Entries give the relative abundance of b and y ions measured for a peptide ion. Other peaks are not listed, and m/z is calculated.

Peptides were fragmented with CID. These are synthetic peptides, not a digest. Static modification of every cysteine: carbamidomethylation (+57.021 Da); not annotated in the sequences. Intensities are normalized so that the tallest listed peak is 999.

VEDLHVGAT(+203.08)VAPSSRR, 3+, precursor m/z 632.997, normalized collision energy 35
    229.118, 50 b2
    301.672, 20 y5++
    337.191, 20 y6++
    344.145, 160 b3
    386.725, 10 y7++
    457.229, 20 b4
    538.788, 30 y8++
    574.307, 30 y9++
    594.288, 260 b5
    602.818, 999 y10++
    612.809, 20 b10++
    652.352, 649 y11++
    673.374, 20 y6
    693.357, 190 b6
    720.881, 529 y12++
    750.378, 10 b7
    777.423, 160 y13++
    821.415, 10 b8
    834.937, 400 y14++
    899.458, 70 y15++

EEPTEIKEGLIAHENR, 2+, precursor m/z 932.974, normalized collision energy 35
    289.162, 36 y2
    418.204, 36 y3
    455.249, 12 y8++
    457.193, 59 b4
    478.732, 12 b8++
    507.243, 12 b9++
    555.263, 119 y4
    563.785, 36 b10++
    586.235, 71 b5
    620.327, 83 b11++
    626.300, 238 y5
    640.359, 131 y11++
    655.846, 24 b12++
    699.320, 309 b6
    704.881, 59 y12++
    739.385, 178 y6
    755.405, 24 y13++
    803.931, 999 y14++
    827.415, 24 b7
    852.469, 71 y7
    868.452, 250 y15++
    909.490, 321 y8
    956.457, 71 b8
    1038.533, 238 y9
    1126.563, 131 b10
    1166.628, 285 y10
    1239.647, 95 b11
    1279.712, 166 y11
    1310.684, 59 b12
    1447.743, 36 b13
    1576.785, 24 b14
    1606.855, 24 y14

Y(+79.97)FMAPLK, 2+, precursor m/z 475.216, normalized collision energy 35
    147.113, 30 y1
    260.197, 20 y2
    357.250, 659 y3
    391.105, 589 b2
    428.287, 829 y4
    522.146, 509 b3
    559.327, 999 y5
    593.183, 440 b4
    690.236, 30 b5
    706.396, 40 y6
    803.320, 150 b6

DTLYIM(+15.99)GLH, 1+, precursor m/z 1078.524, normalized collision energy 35
    326.182, 60 y3
    330.166, 10 b3
    473.218, 240 y4
    493.229, 90 b4
    586.302, 210 y5
    606.313, 100 b5
    749.365, 260 y6
    753.349, 100 b6
    810.370, 430 b7
    862.449, 180 y7
    923.454, 999 b8
    963.497, 659 y8

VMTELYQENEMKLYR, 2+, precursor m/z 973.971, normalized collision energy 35
    338.182, 140 y2
    451.266, 280 y3
    461.206, 100 b4
    477.247, 20 y7++
    574.291, 120 b5
    579.361, 300 y4
    605.798, 80 y9++
    687.330, 220 y10++
    710.402, 460 y5
    737.354, 140 b6
    743.872, 380 y11++
    748.842, 160 b12++
    805.384, 100 b13++
    808.393, 380 y12++
    839.444, 200 y6
    858.917, 659 y13++
    865.412, 260 b7
    886.915, 140 b14++
    924.437, 220 y14++
    953.487, 719 y7
    994.455, 80 b8
    1082.530, 719 y8
    1108.498, 80 b9
    1210.589, 919 y9
    1237.541, 140 b10
    1368.581, 120 b11
    1373.652, 999 y10
    1486.736, 280 y11
    1496.676, 80 b12
    1609.760, 120 b13
    1615.778, 80 y12
    1716.826, 40 y13
    1772.823, 200 b14

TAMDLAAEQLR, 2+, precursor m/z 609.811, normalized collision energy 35
    175.119, 40 y1
    288.203, 170 y2
    304.133, 40 b3
    344.193, 10 y6++
    416.262, 350 y3
    419.159, 190 b4
    458.248, 10 y8++
    523.769, 500 y9++
    532.244, 450 b5
    545.304, 649 y4
    559.287, 60 y10++
    603.281, 190 b6
    616.341, 719 y5
    674.318, 300 b7
    687.378, 999 y6
    800.462, 280 y7
    803.360, 200 b8
    915.489, 370 y8
    931.419, 180 b9
    1044.503, 250 b10
    1046.530, 230 y9

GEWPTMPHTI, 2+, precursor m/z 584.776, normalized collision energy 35
    187.071, 60 b2
    233.150, 30 y2
    299.655, 20 y5++
    370.208, 20 y3
    373.151, 270 b3
    398.705, 60 y7++
    467.261, 400 y4
    468.705, 140 b8++
    470.203, 70 b4
    491.744, 999 y8++
    519.229, 240 b9++
    556.266, 60 y9++
    571.251, 60 b5
    598.302, 70 y5
    699.349, 40 y6
    702.292, 310 b6
    796.402, 879 y7
    799.344, 10 b7
    936.403, 20 b8
    982.482, 60 y8
    1037.451, 20 b9

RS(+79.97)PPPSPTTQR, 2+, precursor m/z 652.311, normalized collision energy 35
    324.107, 579 b2
    490.762, 20 y9++
    505.273, 10 y4
    518.212, 10 b4
    602.326, 230 y5
    615.265, 10 b5
    702.297, 20 b6
    786.410, 10 y7
    883.463, 20 y8
    980.516, 999 y9
    1129.504, 30 b10

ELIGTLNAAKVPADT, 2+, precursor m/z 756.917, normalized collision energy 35
    356.218, 20 b3
    403.182, 519 y4
    413.239, 10 b4
    443.735, 20 y9++
    500.277, 30 y10++
    502.251, 110 y5
    506.295, 20 b10++
    514.287, 30 b5
    555.830, 20 b11++
    579.312, 20 y12++
    604.356, 40 b12++
    627.371, 50 b6
    630.346, 90 y6
    635.854, 80 y13++
    639.874, 120 b13++
    692.396, 40 y14++
    697.388, 509 b14++
    701.383, 100 y7
    741.414, 50 b7
    772.420, 40 y8
    812.451, 30 b8
    883.488, 60 b9
    886.463, 60 y9
    999.547, 30 y10
    1011.583, 110 b10
    1100.595, 10 y11
    1110.652, 999 b11
    1157.616, 30 y12
    1278.742, 10 b13

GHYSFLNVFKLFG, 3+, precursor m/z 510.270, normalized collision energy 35
    223.108, 50 y2
    296.629, 10 b5++
    306.181, 100 y5++
    336.192, 10 y3
    353.171, 40 b6++
    355.715, 190 y6++
    358.151, 10 b3
    410.193, 170 b7++
    412.737, 130 y7++
    459.727, 699 b8++
    464.287, 280 y4
    469.279, 30 y8++
    533.261, 20 b9++
    592.251, 40 b5
    597.309, 30 b10++
    611.355, 999 y5
    653.851, 110 b11++
    705.336, 180 b6
    710.424, 230 y6
    727.385, 170 b12++
    819.378, 180 b7
    824.466, 90 y7
    918.447, 40 b8